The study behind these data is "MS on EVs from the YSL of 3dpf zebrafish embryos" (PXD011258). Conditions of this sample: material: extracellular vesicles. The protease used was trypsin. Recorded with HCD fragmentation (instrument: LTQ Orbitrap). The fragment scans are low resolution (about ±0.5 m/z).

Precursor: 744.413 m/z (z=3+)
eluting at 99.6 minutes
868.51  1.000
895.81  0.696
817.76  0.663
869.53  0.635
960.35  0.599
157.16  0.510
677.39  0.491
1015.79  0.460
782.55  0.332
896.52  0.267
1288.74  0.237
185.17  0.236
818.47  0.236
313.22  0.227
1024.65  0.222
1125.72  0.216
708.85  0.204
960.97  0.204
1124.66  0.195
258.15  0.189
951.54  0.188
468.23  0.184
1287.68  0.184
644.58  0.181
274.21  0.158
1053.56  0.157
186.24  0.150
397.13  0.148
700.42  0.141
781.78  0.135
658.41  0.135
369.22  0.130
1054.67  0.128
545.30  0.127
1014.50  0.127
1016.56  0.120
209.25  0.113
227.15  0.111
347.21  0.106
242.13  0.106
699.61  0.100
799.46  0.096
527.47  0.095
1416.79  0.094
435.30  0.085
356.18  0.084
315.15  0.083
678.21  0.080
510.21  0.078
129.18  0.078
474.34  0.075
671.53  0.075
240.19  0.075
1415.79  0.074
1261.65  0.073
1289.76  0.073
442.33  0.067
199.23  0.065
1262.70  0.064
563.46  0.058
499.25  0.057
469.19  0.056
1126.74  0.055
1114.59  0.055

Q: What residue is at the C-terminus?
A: Arginine, symbol R.

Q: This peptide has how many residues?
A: The peptide has 20 residues.

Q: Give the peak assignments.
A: 157.16 -> a2 or y1-18 | 185.17 -> b2 | 274.21 -> y2 | 313.22 -> b3 | 442.33 -> b4 | 474.34 -> y4 | 499.25 -> b5 | 527.47 -> y9^2 | 545.30 -> y5 | 644.58 -> y11^2 | 658.41 -> y6 | 699.61 -> y12-18^2 | 708.85 -> y12^2 | 781.78 -> y13^2 | 799.46 -> b8-17 | 817.76 -> y14^2 | 868.51 -> y8 | 869.53 -> y8 M+1 | 895.81 -> y16^2 | 960.35 -> y17^2 | 1053.56 -> y9 | 1054.67 -> y9 M+1 | 1124.66 -> y10 | 1287.68 -> y11 | 1415.79 -> y12

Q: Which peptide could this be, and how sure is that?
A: ALQEGVAFQYAK[Carbamidomethyl]PLLAAEVR
Chance of being right: 90%

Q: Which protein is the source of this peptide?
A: Vitellogenin 6 precursor (vtg6, A0A8M1NG90), residues 781 to 800 (shared; other genes: 3).

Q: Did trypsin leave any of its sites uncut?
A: It has none.

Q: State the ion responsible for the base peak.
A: Peak m/z 868.51 -> y8: the last 8 residues (PLLAAEVR), charge 1+.